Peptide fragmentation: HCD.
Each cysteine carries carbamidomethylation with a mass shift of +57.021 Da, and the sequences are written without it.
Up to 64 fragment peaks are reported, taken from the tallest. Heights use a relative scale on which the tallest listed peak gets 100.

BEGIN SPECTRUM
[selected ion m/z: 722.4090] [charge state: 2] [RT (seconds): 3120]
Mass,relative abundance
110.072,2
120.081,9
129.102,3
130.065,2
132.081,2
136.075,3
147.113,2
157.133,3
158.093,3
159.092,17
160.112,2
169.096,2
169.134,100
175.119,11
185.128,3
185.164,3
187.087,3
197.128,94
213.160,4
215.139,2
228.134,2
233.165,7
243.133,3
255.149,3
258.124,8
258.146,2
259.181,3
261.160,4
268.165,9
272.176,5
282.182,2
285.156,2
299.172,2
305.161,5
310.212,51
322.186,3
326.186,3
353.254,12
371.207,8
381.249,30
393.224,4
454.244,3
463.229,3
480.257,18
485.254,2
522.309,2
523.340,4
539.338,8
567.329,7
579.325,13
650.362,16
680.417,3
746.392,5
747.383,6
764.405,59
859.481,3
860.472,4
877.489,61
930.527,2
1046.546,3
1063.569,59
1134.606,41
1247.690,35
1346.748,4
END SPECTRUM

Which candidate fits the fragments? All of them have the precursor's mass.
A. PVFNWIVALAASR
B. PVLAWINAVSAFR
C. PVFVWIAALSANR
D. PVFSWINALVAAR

Candidate B.

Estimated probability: 0.99
Peak assignments:
F immonium	120.08
internal LA-CO	157.13
y1-NH3	158.09
W immonium	159.09
a2	169.13
y1	175.12
internal LA	185.13
internal VL-CO	185.16
b2	197.13
internal VL	213.16
internal IN	228.13
internal AW	258.12
internal AVS	258.15
internal NAV	285.16
internal INA	299.17
y2-NH3	305.16
b3	310.21
y2	322.19
a4	353.25
internal LAW	371.21
b4	381.25
y3	393.22
y4-NH3	463.23
y4	480.26
internal AWIN	485.25
a5	539.34
b5	567.33
y5	579.33
y6	650.36
b6	680.42
y7-H2O	746.39
y7-NH3	747.38
y7	764.41
y8-H2O	859.48
y8	877.49
y9-NH3	1046.55
y9	1063.57
y10	1134.61
y11	1247.69
y12	1346.75